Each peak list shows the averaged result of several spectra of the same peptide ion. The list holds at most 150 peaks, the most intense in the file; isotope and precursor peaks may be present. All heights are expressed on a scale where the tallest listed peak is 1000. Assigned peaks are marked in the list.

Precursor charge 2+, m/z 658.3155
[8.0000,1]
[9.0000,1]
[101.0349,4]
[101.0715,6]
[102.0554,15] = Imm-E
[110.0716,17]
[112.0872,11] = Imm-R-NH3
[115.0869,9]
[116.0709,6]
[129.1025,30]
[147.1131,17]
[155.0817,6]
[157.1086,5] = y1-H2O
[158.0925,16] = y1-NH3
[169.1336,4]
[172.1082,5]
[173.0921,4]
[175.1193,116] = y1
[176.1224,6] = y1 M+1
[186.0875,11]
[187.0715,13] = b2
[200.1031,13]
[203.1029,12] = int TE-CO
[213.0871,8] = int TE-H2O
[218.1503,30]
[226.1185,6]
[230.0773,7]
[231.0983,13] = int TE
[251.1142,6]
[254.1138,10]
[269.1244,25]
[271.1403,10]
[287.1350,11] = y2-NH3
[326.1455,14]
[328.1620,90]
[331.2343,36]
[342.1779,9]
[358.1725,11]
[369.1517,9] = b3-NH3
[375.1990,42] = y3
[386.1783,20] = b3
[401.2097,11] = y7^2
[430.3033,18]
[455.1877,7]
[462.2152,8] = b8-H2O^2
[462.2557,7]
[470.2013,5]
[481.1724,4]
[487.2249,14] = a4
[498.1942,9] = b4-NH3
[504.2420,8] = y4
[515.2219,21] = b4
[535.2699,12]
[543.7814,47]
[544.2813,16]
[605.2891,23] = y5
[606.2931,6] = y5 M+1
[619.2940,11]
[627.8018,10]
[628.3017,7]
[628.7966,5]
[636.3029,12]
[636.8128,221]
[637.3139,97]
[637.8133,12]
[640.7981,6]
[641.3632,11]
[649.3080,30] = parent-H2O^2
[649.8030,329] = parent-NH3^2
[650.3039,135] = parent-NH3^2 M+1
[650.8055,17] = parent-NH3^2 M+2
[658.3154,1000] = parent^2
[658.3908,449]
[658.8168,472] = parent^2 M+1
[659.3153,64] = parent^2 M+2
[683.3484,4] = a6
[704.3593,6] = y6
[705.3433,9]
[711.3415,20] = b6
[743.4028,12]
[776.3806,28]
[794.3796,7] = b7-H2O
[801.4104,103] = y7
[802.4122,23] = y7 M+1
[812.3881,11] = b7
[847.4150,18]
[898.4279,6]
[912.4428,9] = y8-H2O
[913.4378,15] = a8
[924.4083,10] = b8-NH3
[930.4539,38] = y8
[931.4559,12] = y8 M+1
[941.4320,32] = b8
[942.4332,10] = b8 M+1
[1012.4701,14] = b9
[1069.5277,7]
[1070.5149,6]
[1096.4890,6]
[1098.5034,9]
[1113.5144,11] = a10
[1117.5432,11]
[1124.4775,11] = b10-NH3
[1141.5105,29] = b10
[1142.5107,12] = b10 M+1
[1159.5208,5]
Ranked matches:
- GER(carb)EPVTEAER: 0.99
Formula: C52H86N18O22; Calculated monoisotopic mass: 1314.6164 Da; Intensity explained: 66%; Bonds covered: 9 of 10; Protein: Macrodomain Ori protein (maoP, P0ADN2); Protein positions: 66-76; Order not shown by the fragments: G1-E2

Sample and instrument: The analysed material came from Escherichia coli. The peptide ions were fragmented by HCD.